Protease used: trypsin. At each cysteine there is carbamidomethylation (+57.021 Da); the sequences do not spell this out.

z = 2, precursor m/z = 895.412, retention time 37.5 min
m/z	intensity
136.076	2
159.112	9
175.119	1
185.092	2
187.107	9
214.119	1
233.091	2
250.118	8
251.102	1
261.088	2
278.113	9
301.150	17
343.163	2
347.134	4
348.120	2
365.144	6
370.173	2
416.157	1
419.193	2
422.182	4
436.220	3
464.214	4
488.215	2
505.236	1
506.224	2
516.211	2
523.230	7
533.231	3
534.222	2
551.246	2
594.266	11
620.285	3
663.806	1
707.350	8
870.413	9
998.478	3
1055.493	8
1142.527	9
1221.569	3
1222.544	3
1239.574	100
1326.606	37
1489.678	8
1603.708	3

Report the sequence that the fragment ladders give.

At charge 2+, a precursor m/z of 895.412 gives a neutral mass of 1788.809 Da.

The y series goes from the C-terminus, and its starting value is water plus a proton (19.018):
y1 175.119: +156.101 = R
y3 422.182: +247.063 = perhaps C(+57.02) + S (order unknown)
y4 523.230: +101.048 = T
y5 594.266: +71.036 = A
y6 707.350: +113.084 = L/I
y7 870.413: +163.063 = Y
y8 998.478: +128.065 = Q
y9 1055.493: +57.015 = G
y10 1142.527: +87.034 = S
y11 1239.574: +97.047 = P
y12 1326.606: +87.032 = S
y13 1489.678: +163.072 = Y
y14 1603.708: +114.030 = N
Last y ion to MH+: 186.11 = perhaps S + V (order unknown)

b series, read from the N-terminus, starting from a proton (1.007):
b2 187.107: +186.100 = perhaps S + V (order unknown)
b3 301.150: +114.043 = N
b4 464.214: +163.064 = Y
b5 551.246: +87.032 = S

Reading, N- to C-terminus: <gap 186.100>NYSPSGQYLAT<gap 247.063>R (unresolved stretches are given as masses). Any L could be I.

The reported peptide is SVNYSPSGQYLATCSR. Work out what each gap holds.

186.100 = SV (calculated 186.100)
247.063 = C(cam)S (calculated 247.063)
Its calculated mass is 1788.810 Da, and the precursor gives 1788.809.

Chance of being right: 0.99
Fragment assignments: 136.076 immonium Y; 159.112 a2; 175.119 y1; 185.092 int SP; 187.107 b2; 214.119 int VN; 233.091 int YS-H2O; 250.118 int NY-CO; 251.102 int YS; 278.113 int NY; 301.150 b3; 347.134 int NYS-H2O; 365.144 int NYS; 370.173 int PSGQ; 422.182 y3; 436.220 a4; 464.214 b4; 523.230 y4; 533.231 b5-H2O; 534.222 b5-NH3; 551.246 b5; 594.266 y5; 620.285 y11²⁺; 663.806 y12²⁺; 707.350 y6; 870.413 y7; 998.478 y8; 1055.493 y9; 1142.527 y10; 1221.569 y11-H2O; 1222.544 y11-NH3; 1239.574 y11; 1326.606 y12; 1489.678 y13; 1603.708 y14